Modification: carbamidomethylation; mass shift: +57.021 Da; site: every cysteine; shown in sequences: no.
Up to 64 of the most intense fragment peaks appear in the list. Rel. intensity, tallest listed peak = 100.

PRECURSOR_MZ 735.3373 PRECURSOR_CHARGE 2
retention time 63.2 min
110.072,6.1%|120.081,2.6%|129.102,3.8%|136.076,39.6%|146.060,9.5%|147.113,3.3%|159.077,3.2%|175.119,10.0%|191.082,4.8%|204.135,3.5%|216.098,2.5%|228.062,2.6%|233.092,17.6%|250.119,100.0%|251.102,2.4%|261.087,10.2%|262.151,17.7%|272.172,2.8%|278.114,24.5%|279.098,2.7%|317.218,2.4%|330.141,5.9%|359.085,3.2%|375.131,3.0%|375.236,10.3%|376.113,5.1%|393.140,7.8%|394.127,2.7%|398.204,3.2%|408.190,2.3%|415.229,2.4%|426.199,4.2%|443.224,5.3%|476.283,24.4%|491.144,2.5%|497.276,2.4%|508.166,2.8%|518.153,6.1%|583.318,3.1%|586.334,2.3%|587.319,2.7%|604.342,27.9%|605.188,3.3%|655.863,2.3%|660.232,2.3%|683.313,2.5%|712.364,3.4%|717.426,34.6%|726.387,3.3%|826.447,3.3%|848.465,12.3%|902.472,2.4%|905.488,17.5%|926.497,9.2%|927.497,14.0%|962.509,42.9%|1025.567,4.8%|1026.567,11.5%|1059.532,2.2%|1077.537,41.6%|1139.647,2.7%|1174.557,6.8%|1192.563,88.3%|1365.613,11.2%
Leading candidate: NYDDGGMLQTLSR
Confidence: very high
Modified residues: none
Monoisotopic mass: 1468.6616 Da
Precursor mass error: -1.1 ppm
Share of listed intensity explained: 76%
Cleavages seen: 11 of 12
Measured neutral mass: 1468.660 Da
Order not fixed by the main ion series: N1-Y2
Fragment annotation:
136.076: Imm-Y
175.119: y1
250.119: a2
251.102: internal YD-CO
261.087: b2-NH3
262.151: y2
278.114: b2
279.098: internal YD
375.131: b3-H2O
375.236: y3
376.113: b3-NH3
393.140: b3
394.127: internal YDD
476.283: y4
491.144: b4-NH3
508.166: b4
586.334: y5-H2O
587.319: y5-NH3
604.342: y5
605.188: b6-NH3
717.426: y6
848.465: y7
905.488: y8
962.509: y9
1059.532: y10-H2O
1077.537: y10
1174.557: y11-H2O
1192.563: y11

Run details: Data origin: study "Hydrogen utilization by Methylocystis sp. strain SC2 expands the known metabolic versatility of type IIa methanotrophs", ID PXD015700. The sample comes from Methylocystis hydrogenophila. Experimental condition: strain: SC2; material: cells. Proteins were proteolysed with trypsin. Run on Q Exactive.